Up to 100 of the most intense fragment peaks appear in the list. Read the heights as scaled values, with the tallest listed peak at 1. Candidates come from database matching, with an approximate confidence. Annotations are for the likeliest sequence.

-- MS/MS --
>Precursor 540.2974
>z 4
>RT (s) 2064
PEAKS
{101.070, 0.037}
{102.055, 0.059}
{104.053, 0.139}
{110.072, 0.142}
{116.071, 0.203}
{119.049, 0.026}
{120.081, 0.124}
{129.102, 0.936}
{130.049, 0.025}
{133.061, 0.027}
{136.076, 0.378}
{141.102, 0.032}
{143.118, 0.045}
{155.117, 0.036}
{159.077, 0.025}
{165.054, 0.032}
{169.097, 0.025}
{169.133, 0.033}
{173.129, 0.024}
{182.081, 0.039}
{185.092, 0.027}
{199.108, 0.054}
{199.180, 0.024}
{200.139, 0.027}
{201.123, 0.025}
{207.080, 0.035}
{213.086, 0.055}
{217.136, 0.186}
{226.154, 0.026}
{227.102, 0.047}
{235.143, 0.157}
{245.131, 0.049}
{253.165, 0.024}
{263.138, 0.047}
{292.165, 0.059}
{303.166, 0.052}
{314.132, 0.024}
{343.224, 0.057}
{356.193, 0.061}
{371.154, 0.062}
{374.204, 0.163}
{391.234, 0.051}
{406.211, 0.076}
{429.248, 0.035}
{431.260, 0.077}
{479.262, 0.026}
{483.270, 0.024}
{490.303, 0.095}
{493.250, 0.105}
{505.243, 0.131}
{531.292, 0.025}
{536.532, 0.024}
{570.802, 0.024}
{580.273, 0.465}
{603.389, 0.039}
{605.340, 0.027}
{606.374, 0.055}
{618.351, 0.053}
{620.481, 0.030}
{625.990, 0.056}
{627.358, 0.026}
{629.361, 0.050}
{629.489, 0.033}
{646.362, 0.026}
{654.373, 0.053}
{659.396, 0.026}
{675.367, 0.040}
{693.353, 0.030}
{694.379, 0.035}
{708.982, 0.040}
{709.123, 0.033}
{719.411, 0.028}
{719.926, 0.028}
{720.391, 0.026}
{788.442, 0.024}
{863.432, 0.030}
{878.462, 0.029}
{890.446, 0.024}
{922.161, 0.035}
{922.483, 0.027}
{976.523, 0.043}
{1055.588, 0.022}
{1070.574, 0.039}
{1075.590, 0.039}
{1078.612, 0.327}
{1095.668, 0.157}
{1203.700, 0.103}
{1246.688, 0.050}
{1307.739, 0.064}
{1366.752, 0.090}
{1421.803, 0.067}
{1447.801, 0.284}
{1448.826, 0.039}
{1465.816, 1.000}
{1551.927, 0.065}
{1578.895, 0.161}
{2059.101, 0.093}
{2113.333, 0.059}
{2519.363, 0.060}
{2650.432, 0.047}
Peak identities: 207.080: y2 +MG | 406.211: y4 +KA | 493.250: y5 +S | 580.273: y6 +S | 693.353: y7 +I | 2059.101: y19 | 263.138: b2 +VY | 391.234: b3 +K | 490.303: b4 +V | 603.389: b5 +L | 1095.668: b9 | 1307.739: b11 +PD | 654.373: b11^2 | 1465.816: b13 +TG | 1578.895: b14 +I | 245.131: b2-18 | 374.204: b3-17 | 1447.801: b13-18 | 235.143: a2 | 159.077: TG internal | 173.129: IS-28 internal | 185.092: PD-28 internal | 200.139: KA internal | 201.123: IS internal | 213.086: PD internal | 292.165: YK internal | 303.166: SSK internal | 314.132: PDT internal | 371.154: PDTG internal | 101.070: imm. Q | 104.053: imm. M | 110.072: imm. H | 136.076: imm. Y
Shortlist:
* VYKVLKQVHPDTGISSKAMG (99%)
PTMs: none
Formula: C96H160N26O28S
Monoisotopic mass: 2157.1616 Da
Intensity explained: 49%
Bond coverage: 12 of 19
Neutral mass: 2157.160 Da
Residues whose order the peaks leave open: K6-H9, P10-D11, T12-G13, K17-A18, M19-G20

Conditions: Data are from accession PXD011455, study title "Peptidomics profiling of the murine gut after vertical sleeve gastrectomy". Sample species: Mus musculus. The sample: extract: 80% acetonitrile supernatant, HLB solid phase extraction, reduced and alkylated peptides. The peptides were measured without protease digestion. Note that the instrument was Q Exactive.